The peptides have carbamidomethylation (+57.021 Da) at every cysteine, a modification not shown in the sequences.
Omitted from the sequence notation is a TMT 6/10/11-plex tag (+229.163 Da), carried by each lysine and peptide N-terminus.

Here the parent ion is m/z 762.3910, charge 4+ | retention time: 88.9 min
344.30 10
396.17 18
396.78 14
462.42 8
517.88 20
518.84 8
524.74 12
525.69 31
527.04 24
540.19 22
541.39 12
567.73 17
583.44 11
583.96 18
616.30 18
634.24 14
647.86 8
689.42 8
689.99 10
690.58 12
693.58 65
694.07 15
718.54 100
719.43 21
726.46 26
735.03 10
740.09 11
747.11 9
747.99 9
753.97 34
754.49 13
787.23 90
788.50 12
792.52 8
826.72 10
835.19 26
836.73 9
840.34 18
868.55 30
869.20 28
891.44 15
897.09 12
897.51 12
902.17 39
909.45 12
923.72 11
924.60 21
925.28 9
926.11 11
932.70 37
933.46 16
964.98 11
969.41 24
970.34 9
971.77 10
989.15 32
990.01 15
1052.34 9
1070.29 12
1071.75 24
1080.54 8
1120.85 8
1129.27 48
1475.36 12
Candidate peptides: {"NPVWNETLQYHGITEEDMQRK": 0.99}
Calculated mass: 3045.5384 Da
Precursor mass error: -1.1 ppm
Share of listed intensity explained: 46%
Bonds covered: 13 of 20
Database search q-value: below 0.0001
Protein's organism: Mus musculus
Observed mass: 3045.535 Da
Order not shown by the fragments: P2-V3, T14-D17, M18-K21
Marked peaks: 718.54 (y(10)^2) | 787.23 (y(11)^2) | 693.58 (y(15)^3) | 902.17 (y(20)^3) | 932.70 (y(13)^2) | 989.15 (y(14)^2) | 868.55 (y(12)^2) | 726.46 (b(4)) | 835.19 (b(12)^2) | 969.41 (b(6)) | 540.19 (b(3)) | 396.17 (y(4)^2) | 840.34 (b(5)) | 891.44 (b(13)^2) | 1070.29 (b(7)) | 689.99 (y(9)^2) | 344.30 (b(1)) | 970.34 (b(6) iso1)

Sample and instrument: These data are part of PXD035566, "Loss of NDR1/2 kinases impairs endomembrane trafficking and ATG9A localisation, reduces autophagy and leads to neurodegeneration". Species: Mus musculus. Sample details: strain: C57BL/6J background; material: hippocampus; time: postnatal day 20; extract: total proteome (phospho-enrichment flow-through), high-pH reversed-phase fraction; tmt mix: 5 control and 5 Ndr1/2 double knockout hippocampi; fraction: high-pH fraction 4. Protease used: trypsin. The spectra come from Orbitrap Eclipse, and fragmentation was by CID. Expect fragment mass errors of up to 0.5 m/z.